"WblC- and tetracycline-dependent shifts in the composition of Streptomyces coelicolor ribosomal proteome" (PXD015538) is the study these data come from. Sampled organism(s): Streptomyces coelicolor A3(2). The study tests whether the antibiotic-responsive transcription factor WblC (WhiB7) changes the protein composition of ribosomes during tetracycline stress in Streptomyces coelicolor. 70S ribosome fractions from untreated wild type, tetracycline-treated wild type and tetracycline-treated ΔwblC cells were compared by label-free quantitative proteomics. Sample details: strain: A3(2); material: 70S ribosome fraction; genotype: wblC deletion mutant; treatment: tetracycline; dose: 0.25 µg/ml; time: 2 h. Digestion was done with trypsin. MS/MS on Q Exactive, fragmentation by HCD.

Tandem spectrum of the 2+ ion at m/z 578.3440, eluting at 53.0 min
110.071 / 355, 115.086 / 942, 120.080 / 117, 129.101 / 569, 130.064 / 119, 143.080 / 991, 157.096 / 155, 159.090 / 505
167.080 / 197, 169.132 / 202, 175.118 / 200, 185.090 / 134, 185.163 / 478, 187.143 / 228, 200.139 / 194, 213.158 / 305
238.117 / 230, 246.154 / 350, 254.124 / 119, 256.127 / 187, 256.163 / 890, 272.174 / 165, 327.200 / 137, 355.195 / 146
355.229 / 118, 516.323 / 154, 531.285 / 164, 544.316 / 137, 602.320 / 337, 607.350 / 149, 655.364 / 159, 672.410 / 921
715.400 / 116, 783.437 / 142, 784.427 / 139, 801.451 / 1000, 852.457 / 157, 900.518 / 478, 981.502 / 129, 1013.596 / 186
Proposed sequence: [Carbamyl]-VLVEGVNRVK (85%)
PTMs: carbamylation on the N-terminus
Error: -3.2 ppm
Bonds covered: 5 of 9
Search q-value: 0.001
From protein: Large ribosomal subunit protein uL24 (rplX, Q9L0C9)
Neutral mass: 1154.673 Da
Residues the ladder does not order: G5-V6, N7-K10
Ion assignments:
110.071 / 355 none, 115.086 / 942 a1+, 120.080 / 117 none, 129.101 / 569 y1-H2O+, 130.064 / 119 none, 143.080 / 991 b1+, 157.096 / 155 int. GV, 159.090 / 505 none
167.080 / 197 none, 169.132 / 202 none, 175.118 / 200 none, 185.090 / 134 none, 185.163 / 478 int. LV-CO, 187.143 / 228 none, 200.139 / 194 none, 213.158 / 305 int. LV
238.117 / 230 none, 246.154 / 350 none, 254.124 / 119 none, 256.127 / 187 none, 256.163 / 890 b2+, 272.174 / 165 none, 327.200 / 137 none, 355.195 / 146 none
355.229 / 118 b3+, 516.323 / 154 y4+, 531.285 / 164 none, 544.316 / 137 none, 602.320 / 337 none, 607.350 / 149 none, 655.364 / 159 none, 672.410 / 921 y6+
715.400 / 116 none, 783.437 / 142 y7-H2O+, 784.427 / 139 y7-NH3+, 801.451 / 1000 y7+, 852.457 / 157 none, 900.518 / 478 y8+, 981.502 / 129 none, 1013.596 / 186 y9+